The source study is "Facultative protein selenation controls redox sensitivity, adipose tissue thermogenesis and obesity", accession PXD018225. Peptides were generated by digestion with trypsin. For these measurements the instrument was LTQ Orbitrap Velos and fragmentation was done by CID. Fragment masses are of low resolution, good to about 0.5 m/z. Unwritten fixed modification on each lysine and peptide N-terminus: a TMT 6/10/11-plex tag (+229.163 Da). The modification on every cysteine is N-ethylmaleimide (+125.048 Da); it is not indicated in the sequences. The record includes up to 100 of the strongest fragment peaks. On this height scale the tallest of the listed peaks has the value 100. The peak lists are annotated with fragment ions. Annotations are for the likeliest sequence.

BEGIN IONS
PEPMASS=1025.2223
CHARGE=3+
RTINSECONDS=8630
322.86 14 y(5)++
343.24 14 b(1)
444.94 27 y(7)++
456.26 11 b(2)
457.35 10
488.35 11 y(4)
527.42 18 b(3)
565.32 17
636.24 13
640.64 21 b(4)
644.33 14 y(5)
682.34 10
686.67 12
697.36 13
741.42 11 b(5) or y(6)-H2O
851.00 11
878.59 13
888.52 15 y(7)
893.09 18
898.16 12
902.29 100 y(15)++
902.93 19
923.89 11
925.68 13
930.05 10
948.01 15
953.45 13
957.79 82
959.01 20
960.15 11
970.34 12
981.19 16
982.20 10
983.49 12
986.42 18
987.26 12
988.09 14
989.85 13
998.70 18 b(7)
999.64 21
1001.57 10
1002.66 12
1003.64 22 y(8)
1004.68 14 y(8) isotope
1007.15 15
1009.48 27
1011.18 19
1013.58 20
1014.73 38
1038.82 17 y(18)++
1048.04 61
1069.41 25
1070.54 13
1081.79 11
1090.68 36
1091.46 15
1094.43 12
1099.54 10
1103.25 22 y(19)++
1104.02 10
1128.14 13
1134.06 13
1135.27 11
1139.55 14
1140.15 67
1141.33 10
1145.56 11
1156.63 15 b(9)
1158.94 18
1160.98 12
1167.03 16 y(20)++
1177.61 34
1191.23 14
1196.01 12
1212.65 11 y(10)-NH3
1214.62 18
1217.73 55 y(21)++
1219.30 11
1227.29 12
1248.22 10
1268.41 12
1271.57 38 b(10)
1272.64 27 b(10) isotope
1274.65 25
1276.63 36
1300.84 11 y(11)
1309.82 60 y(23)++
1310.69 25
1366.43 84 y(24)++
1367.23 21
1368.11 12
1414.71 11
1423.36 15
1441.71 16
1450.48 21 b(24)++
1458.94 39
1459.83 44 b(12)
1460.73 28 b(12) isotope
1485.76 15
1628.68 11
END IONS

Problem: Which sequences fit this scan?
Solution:
1) LLAITQEASDTSWQALIDEDRLLSR: 99%

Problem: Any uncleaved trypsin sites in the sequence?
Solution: The chain stayed uncut after R21, which makes 1.

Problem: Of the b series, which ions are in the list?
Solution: b1, b2, b3, b4, b7, b9, b10, b12 and b24.